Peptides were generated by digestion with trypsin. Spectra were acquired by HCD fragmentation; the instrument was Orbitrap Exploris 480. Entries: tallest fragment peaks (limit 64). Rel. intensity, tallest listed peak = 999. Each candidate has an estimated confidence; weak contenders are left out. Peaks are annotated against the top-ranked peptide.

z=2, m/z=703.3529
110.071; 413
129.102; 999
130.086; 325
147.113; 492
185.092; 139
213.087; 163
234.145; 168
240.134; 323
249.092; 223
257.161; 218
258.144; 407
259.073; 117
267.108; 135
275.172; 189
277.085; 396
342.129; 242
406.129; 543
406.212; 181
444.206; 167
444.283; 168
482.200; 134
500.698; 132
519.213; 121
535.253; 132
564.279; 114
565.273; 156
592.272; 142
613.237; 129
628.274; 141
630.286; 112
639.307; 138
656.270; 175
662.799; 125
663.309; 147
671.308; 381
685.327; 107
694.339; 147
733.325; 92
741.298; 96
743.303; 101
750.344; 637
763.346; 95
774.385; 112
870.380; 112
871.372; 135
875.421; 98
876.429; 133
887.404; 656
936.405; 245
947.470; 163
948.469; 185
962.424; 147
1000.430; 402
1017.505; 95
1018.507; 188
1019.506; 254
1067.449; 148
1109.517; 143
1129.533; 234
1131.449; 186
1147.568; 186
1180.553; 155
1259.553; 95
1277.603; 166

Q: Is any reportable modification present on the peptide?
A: Yes, record carbamidomethylation on C9.

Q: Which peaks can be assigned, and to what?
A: y1 = 147.113, y2 = 234.145, y4 = 444.283, y10 = 1109.517, y11 = 1180.553, y12 = 1277.603, y12 2+ = 639.307, b9 = 962.424, y1-H2O = 129.102, y1-NH3 = 130.086, y7-H2O = 774.385

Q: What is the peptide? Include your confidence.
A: KPASTETSC[+57.0215]PLSK (0.99)
Another precursor seems to contribute: M[+15.9949]EELHSQEMQK (2+, m/z 703.31): y2 = 275.172, b2 = 277.085, b3 = 406.129, y3 = 406.212, b4 = 519.213, y4 = 535.253, b5 = 656.270, y5 = 663.309, b6 = 743.303, y6 = 750.344, y7 = 887.404, y9 = 1129.533, b9 = 1131.449